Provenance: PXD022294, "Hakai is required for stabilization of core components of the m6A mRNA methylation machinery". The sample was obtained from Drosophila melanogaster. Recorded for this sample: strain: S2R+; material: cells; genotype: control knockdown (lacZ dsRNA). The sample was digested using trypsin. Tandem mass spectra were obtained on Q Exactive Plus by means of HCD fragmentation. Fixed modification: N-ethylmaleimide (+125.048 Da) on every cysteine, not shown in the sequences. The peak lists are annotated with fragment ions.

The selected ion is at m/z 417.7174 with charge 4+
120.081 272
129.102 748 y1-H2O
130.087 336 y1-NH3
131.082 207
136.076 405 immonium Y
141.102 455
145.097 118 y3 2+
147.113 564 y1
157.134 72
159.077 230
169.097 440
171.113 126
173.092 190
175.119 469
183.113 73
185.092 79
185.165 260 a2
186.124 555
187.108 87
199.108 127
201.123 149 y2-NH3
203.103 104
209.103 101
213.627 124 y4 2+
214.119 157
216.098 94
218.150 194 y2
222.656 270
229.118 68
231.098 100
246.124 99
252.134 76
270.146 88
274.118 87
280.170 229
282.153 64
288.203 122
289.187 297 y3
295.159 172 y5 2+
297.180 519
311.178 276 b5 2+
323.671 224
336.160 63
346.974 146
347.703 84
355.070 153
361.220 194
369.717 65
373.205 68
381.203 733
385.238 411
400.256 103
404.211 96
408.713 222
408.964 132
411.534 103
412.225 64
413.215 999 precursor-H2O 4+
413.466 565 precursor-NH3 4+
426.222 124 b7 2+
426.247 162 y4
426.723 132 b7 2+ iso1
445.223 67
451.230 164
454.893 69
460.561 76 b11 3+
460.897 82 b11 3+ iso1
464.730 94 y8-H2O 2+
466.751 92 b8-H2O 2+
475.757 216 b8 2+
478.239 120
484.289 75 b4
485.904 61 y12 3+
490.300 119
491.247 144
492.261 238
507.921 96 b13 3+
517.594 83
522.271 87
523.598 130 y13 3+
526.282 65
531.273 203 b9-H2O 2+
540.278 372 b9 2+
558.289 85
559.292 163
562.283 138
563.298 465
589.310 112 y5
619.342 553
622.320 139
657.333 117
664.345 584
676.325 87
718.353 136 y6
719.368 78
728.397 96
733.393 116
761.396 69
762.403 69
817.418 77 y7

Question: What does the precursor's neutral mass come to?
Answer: Mass (neutral) 1666.840 Da, computed as (m/z − 1.00728) × 4.

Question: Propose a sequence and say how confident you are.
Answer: VLRDHTEVEYHAAK, 0.99

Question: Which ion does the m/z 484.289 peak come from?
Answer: That peak, m/z 484.289, is b4: the first 4 residues (VLRD), charge 1+.

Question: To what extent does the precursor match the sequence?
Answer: theoretical_mz=417.7180; error=-1.3 ppm.

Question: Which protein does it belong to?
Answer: GM09977p (anon-WO0172774.138, Q9VSC5), residues 97 to 110; number of other genes with the same peptide: 1.